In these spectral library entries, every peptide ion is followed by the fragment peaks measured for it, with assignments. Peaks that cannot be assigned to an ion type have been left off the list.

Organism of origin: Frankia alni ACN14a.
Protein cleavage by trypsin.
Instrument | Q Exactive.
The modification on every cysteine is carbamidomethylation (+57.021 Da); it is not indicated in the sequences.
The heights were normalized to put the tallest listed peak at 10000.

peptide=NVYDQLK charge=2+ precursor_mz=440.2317
(72.082 2871) imm V
(84.045 637) imm Q-NH3
(84.082 561) imm K-NH3
(86.097 4858) imm L/I
(87.056 938) a1
(88.040 1831) imm D
(101.072 1500) imm Q
(129.103 1311) y1-H2O
(130.086 519) y1-NH3
(136.076 1860) imm Y
(147.113 1196) y1
(186.124 10000) a2
(197.092 290) b2-NH3
(214.119 1292) b2
(244.094 623) int(DQ)
(251.103 972) int(YD-CO)
(260.197 969) y2
(279.098 357) int(YD)
(370.245 485) y3-H2O
(371.229 878) y3-NH3
(388.256 627) y3
(407.156 1677) int(YDQ)
(503.283 1953) y4
(520.240 294) int(YDQL)
(666.346 2795) y5
Confidence: 0.99

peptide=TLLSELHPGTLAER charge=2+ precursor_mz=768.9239
(110.072 980) imm H
(173.129 430) int(LS-CO)
(175.119 1526) y1
(187.145 2588) a2
(201.124 379) int(LS)
(215.139 3105) b2
(217.082 237) int(SE)
(251.150 383) int(LH)
(304.162 395) y2
(312.155 366) int(LSE-H2O)
(328.223 673) b3
(330.166 440) int(LSE)
(375.201 199) y3
(397.243 364) b4-H2O
(415.257 334) b4
(431.731 445) y8-H2O²⁺
(440.736 537) y8²⁺
(443.254 213) int(LLSE)
(467.225 283) int(SELH)
(516.303 235) a5
(526.288 939) b5-H2O
(544.298 710) b5
(605.316 916) y11²⁺
(629.386 218) a6
(639.374 473) b6-H2O
(646.354 651) y6
(657.383 374) b6
(661.858 1244) y12²⁺
(718.404 219) y13²⁺
(725.394 192) y7-H2O
(726.380 344) y7-NH3
(743.406 10000) y7
(759.918 444) prec-H2O²⁺
(766.447 819) a7
(776.428 361) b7-H2O
(794.443 1084) b7
(862.455 227) y8-H2O
(880.465 3782) y8
(993.551 1615) y9
(1122.593 715) y10
(1209.625 2036) y11
(1322.702 979) y12
Confidence: 0.99